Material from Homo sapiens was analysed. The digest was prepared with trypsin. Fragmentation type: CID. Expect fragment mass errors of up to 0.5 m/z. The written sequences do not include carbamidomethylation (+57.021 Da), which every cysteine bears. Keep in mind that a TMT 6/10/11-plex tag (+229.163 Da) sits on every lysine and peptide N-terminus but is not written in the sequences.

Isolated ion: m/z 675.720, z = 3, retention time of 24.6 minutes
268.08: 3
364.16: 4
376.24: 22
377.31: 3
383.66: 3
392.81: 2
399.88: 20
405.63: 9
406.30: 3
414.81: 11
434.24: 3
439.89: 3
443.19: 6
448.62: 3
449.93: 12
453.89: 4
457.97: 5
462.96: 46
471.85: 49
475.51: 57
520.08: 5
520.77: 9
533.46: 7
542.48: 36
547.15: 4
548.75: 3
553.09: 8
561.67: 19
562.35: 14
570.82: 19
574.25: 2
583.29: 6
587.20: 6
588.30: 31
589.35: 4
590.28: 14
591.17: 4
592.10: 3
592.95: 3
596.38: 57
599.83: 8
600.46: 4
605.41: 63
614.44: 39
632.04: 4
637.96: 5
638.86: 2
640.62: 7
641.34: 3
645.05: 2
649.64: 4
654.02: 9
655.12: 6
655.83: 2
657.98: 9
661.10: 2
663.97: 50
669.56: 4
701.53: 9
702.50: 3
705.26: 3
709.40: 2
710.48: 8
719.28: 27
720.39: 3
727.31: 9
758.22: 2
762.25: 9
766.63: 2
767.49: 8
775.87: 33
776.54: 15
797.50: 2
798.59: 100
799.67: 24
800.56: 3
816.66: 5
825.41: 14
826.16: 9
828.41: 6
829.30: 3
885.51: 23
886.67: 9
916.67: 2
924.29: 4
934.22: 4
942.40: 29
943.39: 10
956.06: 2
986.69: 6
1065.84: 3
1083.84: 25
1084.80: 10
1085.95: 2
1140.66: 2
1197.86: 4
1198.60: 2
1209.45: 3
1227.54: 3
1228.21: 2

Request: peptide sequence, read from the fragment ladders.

Precursor (3+) at m/z 675.720: neutral mass 2024.138 Da.

y series read C-terminus first; origin at water plus a proton (19.018):
y1 376.24: +357.22 = K(+229.16)
y2 475.51: +99.27 = V
y3 588.30: +112.79 = L/I
y4 701.53: +113.23 = L/I
y5 798.59: +97.06 = P
y6 885.51: +86.92 = S
y7 986.69: +101.18 = T
y8 1083.84: +97.15 = P
y9 1197.86: +114.02 = N
Difference between MH+ and the last y ion: 827.29 = residues left unassigned

b ladder from the N-terminus, baseline proton = 1.007:
b ion 590.28: +589.27 = residues left unassigned
b ion 727.31: +137.03 = H
b ion 828.41: +101.10 = T
b ion 942.40: +113.99 = N
b ion 1140.66: +198.26 = a gap that could be P + T, or V + V
b ion 1227.54: +86.88 = S

What the steps support is [589.27]HTNPTSPLLVK; they leave the rest open. I and L are not distinguished.

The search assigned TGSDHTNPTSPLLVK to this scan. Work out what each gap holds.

Gap 589.27 -> [+229.1629]-TGSD (589.291)
Its calculated mass is 2024.131 Da, and the precursor gives 2024.138.

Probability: 0.99
Peaks accounted for:
798.59 → y5
605.41 → b10-H2O 2+
475.51 → y2
471.85 → b7 2+
462.96 → b7-H2O 2+
614.44 → b10 2+
542.48 → y8 2+
775.87 → b13 2+ or y12 2+
588.30 → y3
942.40 → b7
719.28 → b12 2+
1083.84 → y8
799.67 → y5 isotope
885.51 → y6
376.24 → y1
399.88 → y5 2+
570.82 → b9 2+
561.67 → b9-H2O 2+
825.41 → b14 2+
590.28 → b4
414.81 → b6 2+
1084.80 → y8 isotope
943.39 → b7 isotope
654.02 → b11-H2O 2+
886.67 → y6 isotope
727.31 → b5
701.53 → y4
986.69 → y7
828.41 → b6
589.35 → y3 isotope
1197.86 → y9
591.17 → b4 isotope
1227.54 → b10
702.50 → y4 isotope
829.30 → b6 isotope
377.31 → y1 isotope
1140.66 → b9